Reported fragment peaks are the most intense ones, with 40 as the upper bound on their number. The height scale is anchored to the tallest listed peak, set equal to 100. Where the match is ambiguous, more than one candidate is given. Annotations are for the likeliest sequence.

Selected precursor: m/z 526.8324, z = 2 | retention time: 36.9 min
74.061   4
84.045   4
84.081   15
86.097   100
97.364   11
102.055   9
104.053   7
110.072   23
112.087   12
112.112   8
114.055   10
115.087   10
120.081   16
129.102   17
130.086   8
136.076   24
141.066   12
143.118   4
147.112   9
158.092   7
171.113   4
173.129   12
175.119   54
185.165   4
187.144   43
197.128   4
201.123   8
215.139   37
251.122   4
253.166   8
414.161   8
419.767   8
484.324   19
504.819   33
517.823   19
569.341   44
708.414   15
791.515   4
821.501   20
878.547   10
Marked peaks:
y1 +R	175.119
y5	569.341
y7++ +IR	419.767
b2 +TL	215.139
b4 +IR	484.324
b7 +PPL	791.515
b8 +S	878.547
y1-NH3	158.092
y6-NH3	708.414
y7-NH3	821.501
b2-H2O	197.128
a1	74.061
a2	187.144
precursor-H2O++	517.823
int LS-CO	173.129
int LS	201.123
Imm-L/I	86.097
Imm-R-NH3	112.087
Likeliest peptide: TLIRPPLSR (confidence 98%)
Modifications: none; Chemical formula: C47H85N15O12; Theoretical neutral mass: 1051.6502 Da; Mass error: +0.0 ppm; Matched intensity: 63%; Protein: Helicase HerA-like C-terminal domain-containing protein (Pden_1380, A1B1T7); Position in protein: 391-399; Organism: Paracoccus denitrificans; Order not shown by the fragments: T1-L2, I3-R4, P5-L7

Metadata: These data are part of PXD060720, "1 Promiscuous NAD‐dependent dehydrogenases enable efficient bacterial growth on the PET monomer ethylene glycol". Organism of origin: Paracoccus denitrificans SD1. Experimental condition: material: cells. Enzymatic digestion was performed using trypsin. Note that the data were acquired on Orbitrap Exploris 480 with HCD fragmentation.